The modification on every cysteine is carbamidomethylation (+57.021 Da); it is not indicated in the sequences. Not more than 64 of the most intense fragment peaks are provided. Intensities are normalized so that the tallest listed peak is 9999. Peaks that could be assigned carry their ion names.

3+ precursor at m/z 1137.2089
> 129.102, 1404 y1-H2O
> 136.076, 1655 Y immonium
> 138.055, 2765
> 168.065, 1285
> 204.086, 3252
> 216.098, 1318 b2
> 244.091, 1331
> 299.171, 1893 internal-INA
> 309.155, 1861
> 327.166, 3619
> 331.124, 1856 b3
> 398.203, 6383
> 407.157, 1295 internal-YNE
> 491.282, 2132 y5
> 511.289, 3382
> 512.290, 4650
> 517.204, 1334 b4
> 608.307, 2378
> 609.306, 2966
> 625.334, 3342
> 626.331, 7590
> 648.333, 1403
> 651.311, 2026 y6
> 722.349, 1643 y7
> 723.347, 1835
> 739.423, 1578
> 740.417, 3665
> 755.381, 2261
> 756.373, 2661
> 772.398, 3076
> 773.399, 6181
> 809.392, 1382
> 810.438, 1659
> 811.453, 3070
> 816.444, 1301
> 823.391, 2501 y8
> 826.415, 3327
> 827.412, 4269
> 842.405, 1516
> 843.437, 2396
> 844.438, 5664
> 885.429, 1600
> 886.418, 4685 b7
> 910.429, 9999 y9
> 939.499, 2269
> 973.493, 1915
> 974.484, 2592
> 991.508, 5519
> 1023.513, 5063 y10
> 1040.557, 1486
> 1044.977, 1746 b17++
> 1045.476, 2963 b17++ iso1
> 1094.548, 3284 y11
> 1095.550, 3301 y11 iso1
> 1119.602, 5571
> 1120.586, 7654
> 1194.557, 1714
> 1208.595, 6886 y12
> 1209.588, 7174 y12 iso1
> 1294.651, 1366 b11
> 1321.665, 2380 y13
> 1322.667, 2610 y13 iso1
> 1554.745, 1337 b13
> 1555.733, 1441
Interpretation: TNN[Deamidated]WVNRPPTLMEQYNEINAISTACSSGLK, very likely, 90%; alternatively TN[Deamidated]NWVNRPPTLMEQYNEINAISTACSSGLK, long shot, 10%
Too few site-determining ions to place the modification firmly.
Monoisotopic mass: 3408.6078 Da; Precursor error: -0.9 ppm; Cleavages seen: 15 of 29; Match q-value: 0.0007; Protein's organism: Mus musculus; Order taken from the database: T1-N2, V5-R7, P8-L11, M12-E13, Q14-E17, S26-K30

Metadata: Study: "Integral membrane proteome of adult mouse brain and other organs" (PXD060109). This one is from Mus musculus. Experimental condition: genotype: wild type; material: intestine; extract: integral membrane fraction (carbonate-extracted); time: adult. Digestion: trypsin.